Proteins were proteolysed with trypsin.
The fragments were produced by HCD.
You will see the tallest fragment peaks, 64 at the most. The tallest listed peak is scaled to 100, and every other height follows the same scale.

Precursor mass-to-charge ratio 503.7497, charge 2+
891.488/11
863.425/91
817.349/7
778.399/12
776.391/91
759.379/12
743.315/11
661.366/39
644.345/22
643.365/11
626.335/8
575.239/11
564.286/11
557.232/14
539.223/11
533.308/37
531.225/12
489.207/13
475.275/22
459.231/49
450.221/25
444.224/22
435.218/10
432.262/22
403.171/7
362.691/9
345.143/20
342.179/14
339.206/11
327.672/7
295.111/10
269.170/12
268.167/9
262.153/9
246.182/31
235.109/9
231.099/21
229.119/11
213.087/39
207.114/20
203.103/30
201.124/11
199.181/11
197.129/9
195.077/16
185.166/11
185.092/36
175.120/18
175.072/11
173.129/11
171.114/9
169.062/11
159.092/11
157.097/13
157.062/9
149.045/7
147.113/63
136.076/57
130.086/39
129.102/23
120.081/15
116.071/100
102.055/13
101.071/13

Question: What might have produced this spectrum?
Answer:
- [Acetyl]-TSDQTWVK, 90%

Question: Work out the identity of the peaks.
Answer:
a1	116.071
y7	863.425
y6	776.391
y1	147.113
b2-H2O	213.087
y1-NH3	130.086
y5	661.366
y4	533.308
y2	246.182
a2	203.103
y1-H2O	129.102
y5-NH3	644.345
y3	432.262
b2	231.099
internal DQT	345.143
immonium Q	101.071
internal DQTW	531.225
y6-NH3	759.379
y5-H2O	643.365
immonium W	159.092
b5	575.239